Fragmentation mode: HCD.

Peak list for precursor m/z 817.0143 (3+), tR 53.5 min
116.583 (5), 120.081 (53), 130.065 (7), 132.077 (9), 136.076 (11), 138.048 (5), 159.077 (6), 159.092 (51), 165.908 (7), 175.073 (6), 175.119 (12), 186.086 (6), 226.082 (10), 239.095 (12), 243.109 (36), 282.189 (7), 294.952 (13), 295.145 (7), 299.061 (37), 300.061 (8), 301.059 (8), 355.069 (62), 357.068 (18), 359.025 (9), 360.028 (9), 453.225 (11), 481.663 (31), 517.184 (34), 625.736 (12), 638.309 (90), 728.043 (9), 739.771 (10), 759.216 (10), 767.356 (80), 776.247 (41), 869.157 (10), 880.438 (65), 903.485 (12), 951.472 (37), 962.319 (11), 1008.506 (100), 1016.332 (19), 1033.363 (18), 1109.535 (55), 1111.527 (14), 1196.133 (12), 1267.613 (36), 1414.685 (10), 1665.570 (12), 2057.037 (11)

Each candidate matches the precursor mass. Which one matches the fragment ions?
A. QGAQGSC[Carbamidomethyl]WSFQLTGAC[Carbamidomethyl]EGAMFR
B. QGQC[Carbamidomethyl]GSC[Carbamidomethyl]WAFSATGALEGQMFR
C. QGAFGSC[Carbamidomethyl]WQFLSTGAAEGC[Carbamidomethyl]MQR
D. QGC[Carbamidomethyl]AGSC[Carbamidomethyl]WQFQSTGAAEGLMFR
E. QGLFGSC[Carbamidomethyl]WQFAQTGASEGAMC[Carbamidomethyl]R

B - QGQC[Carbamidomethyl]GSC[Carbamidomethyl]WAFSATGALEGQMFR. Count the b and y ions that match: 3 for A, 11 for B, 2 for C, 6 for D and 2 for E.

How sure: 90%
Annotation:
| m/z | ion |
|---|---|
| 120.081 | imm(F) |
| 159.077 | internal SA |
| 159.092 | imm(W) |
| 175.119 | y1 |
| 186.086 | b2 |
| 453.225 | y3 |
| 638.309 | y5 |
| 767.356 | y6 |
| 880.438 | y7 |
| 951.472 | y8 |
| 1008.506 | y9 |
| 1109.535 | y10 |
| 1267.613 | y12 |
| 1414.685 | y13 |